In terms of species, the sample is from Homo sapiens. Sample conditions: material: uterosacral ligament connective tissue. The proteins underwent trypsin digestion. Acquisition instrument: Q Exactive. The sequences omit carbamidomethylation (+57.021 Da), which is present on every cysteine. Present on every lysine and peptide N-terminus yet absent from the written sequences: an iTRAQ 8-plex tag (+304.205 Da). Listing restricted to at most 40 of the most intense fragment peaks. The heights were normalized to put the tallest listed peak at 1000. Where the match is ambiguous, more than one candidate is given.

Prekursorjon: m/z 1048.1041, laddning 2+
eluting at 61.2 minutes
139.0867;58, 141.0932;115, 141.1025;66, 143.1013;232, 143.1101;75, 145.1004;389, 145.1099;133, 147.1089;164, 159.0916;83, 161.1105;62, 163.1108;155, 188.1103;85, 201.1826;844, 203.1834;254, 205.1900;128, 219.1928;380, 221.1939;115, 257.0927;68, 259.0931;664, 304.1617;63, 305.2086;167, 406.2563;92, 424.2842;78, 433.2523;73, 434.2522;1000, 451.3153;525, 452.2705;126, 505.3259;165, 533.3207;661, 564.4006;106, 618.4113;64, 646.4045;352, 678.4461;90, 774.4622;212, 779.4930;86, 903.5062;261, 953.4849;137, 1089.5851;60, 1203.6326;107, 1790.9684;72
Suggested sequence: EVIQEWNLTNIK, probability 0.99
Modified residues: only the fixed ones
Chemical formula: C81[13C]14H155N23[15N]2O27
Error: +0.1 ppm
Explained intensity: 45%
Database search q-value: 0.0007
From protein: Talin-1 (TLN1, Q9Y490)
Organism: Homo sapiens
Precursor neutral mass: 2094.194 Da
Residues whose order the peaks leave open: none
Peak labels:
434.2522: b1
533.3207: b2
451.3153: y1
646.4045: b3
903.5062: b5
774.4622: b4
505.3259: a2
1203.6326: b7
564.4006: y2
406.2563: a1
678.4461: y3
779.4930: y4
159.0916: immonium W
618.4113: a3
1089.5851: b6